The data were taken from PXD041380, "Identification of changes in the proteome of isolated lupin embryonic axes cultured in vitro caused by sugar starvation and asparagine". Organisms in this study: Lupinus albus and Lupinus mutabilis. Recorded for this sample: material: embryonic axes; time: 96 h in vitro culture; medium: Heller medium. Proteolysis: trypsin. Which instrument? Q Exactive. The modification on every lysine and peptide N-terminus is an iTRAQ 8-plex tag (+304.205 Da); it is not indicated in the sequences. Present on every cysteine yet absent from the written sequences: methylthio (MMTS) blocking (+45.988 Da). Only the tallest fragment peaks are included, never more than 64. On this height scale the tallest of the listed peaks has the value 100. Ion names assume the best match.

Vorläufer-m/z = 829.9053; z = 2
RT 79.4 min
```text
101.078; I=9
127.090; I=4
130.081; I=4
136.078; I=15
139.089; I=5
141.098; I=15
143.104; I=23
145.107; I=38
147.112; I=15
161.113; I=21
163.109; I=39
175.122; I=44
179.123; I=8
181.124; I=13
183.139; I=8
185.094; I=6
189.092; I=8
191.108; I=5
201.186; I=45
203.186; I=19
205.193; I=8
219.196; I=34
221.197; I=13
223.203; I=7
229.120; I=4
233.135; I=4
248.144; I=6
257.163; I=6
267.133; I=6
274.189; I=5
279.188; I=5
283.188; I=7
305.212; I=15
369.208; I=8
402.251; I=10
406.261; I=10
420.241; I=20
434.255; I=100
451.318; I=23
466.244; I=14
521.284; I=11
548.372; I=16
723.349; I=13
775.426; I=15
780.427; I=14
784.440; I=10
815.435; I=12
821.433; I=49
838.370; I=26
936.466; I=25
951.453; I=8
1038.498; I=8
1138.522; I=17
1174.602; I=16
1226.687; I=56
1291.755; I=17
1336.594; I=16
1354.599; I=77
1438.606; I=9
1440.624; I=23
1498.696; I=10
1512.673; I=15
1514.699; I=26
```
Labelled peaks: [(175.122, "y1 +R"), (274.189, "y2 +V"), (821.433, "y7"), (936.466, "y8 +D"), (1138.522, "y10 +SD"), (434.255, "b1 +E"), (521.284, "b2 +S"), (723.349, "b4 +SD"), (838.370, "b5 +D"), (951.453, "b6 +I"), (1038.498, "b7 +S"), (257.163, "y2-NH3"), (406.261, "a1"), (305.212, "tag ion")]
Proposed peptide: ESSDDISCVVVR - 99%
Modified residues: only the fixed ones
Calculated monoisotopic mass: 1657.7958 Da
Mass error: +0.1 ppm
Bonds covered: 8 of 11